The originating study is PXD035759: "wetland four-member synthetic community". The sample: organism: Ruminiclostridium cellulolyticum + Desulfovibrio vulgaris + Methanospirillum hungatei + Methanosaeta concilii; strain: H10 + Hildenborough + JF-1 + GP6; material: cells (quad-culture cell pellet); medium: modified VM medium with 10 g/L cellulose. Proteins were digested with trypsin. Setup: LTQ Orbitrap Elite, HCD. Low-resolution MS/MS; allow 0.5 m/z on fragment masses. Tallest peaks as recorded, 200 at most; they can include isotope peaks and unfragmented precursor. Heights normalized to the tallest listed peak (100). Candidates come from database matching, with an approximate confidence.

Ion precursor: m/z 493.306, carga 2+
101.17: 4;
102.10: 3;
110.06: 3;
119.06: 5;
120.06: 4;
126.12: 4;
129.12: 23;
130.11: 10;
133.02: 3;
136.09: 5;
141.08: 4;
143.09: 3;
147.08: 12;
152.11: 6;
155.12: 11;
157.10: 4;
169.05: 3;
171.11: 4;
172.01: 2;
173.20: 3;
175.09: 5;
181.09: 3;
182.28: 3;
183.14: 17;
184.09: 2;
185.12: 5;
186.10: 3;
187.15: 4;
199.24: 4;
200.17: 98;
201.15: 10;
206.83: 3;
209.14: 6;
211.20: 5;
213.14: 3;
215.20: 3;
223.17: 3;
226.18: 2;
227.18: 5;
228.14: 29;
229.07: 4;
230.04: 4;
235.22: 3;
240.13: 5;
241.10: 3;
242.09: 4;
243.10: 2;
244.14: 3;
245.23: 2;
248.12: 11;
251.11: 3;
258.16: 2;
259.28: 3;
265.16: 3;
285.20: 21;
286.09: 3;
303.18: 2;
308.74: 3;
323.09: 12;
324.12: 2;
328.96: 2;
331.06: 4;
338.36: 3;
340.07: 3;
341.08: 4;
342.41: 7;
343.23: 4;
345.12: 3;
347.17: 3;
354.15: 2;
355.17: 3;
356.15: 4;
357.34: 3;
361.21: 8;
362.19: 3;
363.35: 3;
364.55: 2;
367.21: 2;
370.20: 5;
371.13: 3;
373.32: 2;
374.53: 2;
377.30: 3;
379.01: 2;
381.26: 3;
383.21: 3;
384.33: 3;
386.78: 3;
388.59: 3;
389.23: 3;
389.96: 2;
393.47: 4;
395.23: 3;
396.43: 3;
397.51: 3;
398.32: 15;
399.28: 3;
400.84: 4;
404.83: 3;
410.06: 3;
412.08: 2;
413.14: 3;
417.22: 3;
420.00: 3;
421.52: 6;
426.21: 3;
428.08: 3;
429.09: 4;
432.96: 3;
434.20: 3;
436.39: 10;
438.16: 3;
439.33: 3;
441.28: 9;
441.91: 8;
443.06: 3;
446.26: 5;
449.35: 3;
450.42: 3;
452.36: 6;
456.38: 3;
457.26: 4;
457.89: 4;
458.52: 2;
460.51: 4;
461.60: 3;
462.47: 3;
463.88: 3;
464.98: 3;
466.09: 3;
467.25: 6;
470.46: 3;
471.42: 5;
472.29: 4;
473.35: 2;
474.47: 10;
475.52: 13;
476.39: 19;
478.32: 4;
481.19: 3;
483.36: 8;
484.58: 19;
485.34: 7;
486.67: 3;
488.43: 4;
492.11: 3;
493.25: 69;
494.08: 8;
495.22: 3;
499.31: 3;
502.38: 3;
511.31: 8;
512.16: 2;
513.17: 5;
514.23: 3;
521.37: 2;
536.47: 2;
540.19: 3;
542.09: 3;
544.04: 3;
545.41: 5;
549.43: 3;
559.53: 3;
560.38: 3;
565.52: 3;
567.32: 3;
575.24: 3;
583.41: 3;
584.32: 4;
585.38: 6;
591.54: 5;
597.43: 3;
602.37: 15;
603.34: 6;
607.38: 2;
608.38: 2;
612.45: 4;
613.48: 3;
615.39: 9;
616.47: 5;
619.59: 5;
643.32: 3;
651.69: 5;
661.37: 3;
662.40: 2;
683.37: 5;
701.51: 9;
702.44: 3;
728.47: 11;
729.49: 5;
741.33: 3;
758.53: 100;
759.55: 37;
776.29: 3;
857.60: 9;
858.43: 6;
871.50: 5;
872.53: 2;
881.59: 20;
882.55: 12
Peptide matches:
  NLGVQLITK (confidence 0.99)
Mods: none
Formula: C44H80N12O13
Monoisotopic mass: 984.5968 Da
Explained intensity: 33%
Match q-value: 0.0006
Species: Ruminiclostridium cellulolyticum
Precursor neutral mass: 984.597 Da
Order not shown by the fragments: none
Peaks accounted for: y1-H2O = 129.12, y1 = 147.08, a2 = 200.17, b2 = 228.14, y2 = 248.12, b3 = 285.20, y3 = 361.21, y3 M+1 = 362.19, y8++ = 436.39, y4 = 474.47, p-H2O++ = 484.58, y5 = 602.37, y5 M+1 = 603.34, b6-H2O = 607.38, y6 = 701.51, y6 M+1 = 702.44, y7 = 758.53, y7 M+1 = 759.55